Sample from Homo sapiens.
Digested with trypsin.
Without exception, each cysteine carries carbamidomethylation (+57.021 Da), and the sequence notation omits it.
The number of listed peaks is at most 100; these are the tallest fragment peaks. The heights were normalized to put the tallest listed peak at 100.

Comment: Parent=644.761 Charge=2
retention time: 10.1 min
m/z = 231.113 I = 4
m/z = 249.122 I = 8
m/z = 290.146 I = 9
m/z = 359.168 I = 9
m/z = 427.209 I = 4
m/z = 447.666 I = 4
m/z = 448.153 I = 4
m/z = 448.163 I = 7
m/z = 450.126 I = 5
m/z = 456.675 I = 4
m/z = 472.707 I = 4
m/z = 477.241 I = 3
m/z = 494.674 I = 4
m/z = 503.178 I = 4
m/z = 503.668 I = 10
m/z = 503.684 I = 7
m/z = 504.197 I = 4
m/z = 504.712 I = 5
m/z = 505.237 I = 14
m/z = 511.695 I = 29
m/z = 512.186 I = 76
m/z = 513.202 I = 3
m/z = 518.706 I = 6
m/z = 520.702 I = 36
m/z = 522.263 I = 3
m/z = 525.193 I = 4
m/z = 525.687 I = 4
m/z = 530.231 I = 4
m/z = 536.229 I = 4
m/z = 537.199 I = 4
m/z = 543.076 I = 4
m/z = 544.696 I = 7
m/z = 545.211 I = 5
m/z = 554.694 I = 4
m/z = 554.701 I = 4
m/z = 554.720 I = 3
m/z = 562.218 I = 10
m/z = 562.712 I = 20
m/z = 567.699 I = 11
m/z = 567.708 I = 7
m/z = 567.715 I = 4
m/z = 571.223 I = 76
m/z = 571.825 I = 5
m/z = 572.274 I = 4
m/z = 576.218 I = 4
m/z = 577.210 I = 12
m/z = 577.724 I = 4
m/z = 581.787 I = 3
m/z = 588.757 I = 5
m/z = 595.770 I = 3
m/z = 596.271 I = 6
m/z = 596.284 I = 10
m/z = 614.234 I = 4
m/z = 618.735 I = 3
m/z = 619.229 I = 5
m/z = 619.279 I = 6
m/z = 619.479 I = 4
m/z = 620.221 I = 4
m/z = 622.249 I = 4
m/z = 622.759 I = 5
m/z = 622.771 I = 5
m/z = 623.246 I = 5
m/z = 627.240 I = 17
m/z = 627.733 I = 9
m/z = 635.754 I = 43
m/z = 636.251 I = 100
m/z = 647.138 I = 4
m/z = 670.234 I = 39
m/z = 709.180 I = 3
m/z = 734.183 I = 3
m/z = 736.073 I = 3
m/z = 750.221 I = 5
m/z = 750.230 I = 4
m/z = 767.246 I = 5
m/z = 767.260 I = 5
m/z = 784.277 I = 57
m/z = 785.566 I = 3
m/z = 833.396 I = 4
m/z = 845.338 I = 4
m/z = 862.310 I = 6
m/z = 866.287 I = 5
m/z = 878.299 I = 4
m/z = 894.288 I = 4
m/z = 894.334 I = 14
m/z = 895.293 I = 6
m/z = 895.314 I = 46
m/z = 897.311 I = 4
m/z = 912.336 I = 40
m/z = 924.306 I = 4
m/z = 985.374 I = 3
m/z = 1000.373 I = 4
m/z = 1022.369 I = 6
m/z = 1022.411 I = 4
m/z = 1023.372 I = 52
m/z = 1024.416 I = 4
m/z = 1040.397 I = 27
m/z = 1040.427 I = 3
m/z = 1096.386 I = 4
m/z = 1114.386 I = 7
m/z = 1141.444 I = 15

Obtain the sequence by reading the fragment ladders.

Precursor m/z = 644.761, charge = 2+, neutral mass = 1287.507 Da.

y ladder (C-terminus first), start = water + proton (19.018):
y2 290.146: +271.128 = possibly D + R
y3 427.209: +137.063 = H
y4 670.234: +243.025 = Y(+79.97)
y5 784.277: +114.043 = N
y6 912.336: +128.059 = Q
y7 1040.397: +128.061 = Q
y8 1141.444: +101.047 = T
Intact peptide (MH+) less the final y ion: 147.07 = F

With a proton (1.007) as the starting point, the b ladder from the N-terminus reads:
b2 249.122: +248.115 = possibly F + T
b4 505.237: +256.115 = tentatively Q + Q
b5 619.279: +114.042 = N
b6 862.310: +243.031 = Y(+79.97)
b8 1114.386: +252.076 = possibly D + H
Remaining mass between the last b ion and MH+ - H2O: 156.12 = R

Between the cleavages of b 1114.386 and y 290.146, by the precursor mass: 115.01 = D

The spectrum matches FTQQNY(ph)HDR, whose calculated mass is 1287.503 Da.

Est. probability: 99%
Peak labels: 290.146 (y2); 427.209 (y3); 670.234 (y4); 784.277 (y5); 912.336 (y6); 456.675 (y6++); 1040.397 (y7); 520.702 (y7++); 1141.444 (y8); 571.223 (y8++); 249.122 (b2); 505.237 (b4); 619.279 (b5); 862.310 (b6); 1114.386 (b8); 767.246 (y5-NH3); 894.334 (y6-H2O); 895.314 (y6-NH3); 447.666 (y6-H2O++); 448.163 (y6-NH3++); 1022.369 (y7-H2O); 1023.372 (y7-NH3); 511.695 (y7-H2O++); 512.186 (y7-NH3++); 562.218 (y8-H2O++); 562.712 (y8-NH3++); 231.113 (b2-H2O); 359.168 (b3-H2O); 1096.386 (b8-H2O); 595.770 (precursor-H3PO4++); 635.754 (precursor-H2O++); 636.251 (precursor-NH3++)